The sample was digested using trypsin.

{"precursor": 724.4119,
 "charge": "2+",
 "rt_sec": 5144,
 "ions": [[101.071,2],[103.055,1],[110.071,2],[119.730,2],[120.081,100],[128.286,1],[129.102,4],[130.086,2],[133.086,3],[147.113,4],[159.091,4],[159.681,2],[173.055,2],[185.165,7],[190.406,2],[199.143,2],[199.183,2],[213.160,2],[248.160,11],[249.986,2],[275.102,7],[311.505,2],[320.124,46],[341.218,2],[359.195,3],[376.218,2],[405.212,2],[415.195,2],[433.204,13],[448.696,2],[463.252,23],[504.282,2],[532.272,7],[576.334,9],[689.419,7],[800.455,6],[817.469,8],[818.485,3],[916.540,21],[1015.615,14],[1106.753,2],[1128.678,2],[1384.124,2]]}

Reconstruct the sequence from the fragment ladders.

Precursor at m/z 724.4119 and 2+, hence neutral mass 1446.809 Da.

y series | from C-terminus | start H2O + H+ (19.018):
y1 147.113: +128.095 = K
y2 248.160: +101.047 = T
y3 376.218: +128.058 = Q
y4 463.252: +87.034 = S
y5 576.334: +113.082 = L/I
y6 689.419: +113.085 = L/I
y7 817.469: +128.050 = Q
y8 916.540: +99.071 = V
y9 1015.615: +99.075 = V
Gap between the last y ion and the whole peptide (MH+): 432.20 = a gap, not read here

b ions: N-terminus first, starting mass one proton (1.007):
b2 173.055: +172.048 = perhaps D + G (order unknown)
b3 320.124: +147.069 = F
b4 433.204: +113.080 = L/I
b5 532.272: +99.068 = V

So far the sequence reads (172.048 Da)FLVVQLLSQTK, with masses in place of the unread parts. Read L as L or I.

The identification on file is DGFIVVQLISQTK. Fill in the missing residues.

DG weighs 172.048, for the gap of 172.048.
The whole peptide comes to 1446.808 Da, against 1446.809 measured.

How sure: 0.99
Ion assignments: immonium Q at 101.071, immonium F at 120.081, y(1)-H2O at 129.102, y(1)-NH3 at 130.086, y(1) at 147.113, b(2) at 173.055, int IV-CO at 185.165, int VV at 199.143, int IV at 213.160, y(2) at 248.160, b(3) at 320.124, int VQL at 341.218, y(3)-NH3 at 359.195, y(3) at 376.218, a(4) at 405.212, b(4)-H2O at 415.195, b(4) at 433.204, y(4) at 463.252, a(5) at 504.282, b(5) at 532.272, y(5) at 576.334, y(6) at 689.419, y(7)-NH3 at 800.455, y(7) at 817.469, y(7) isotope at 818.485, y(8) at 916.540, y(9) at 1015.615, y(10) at 1128.678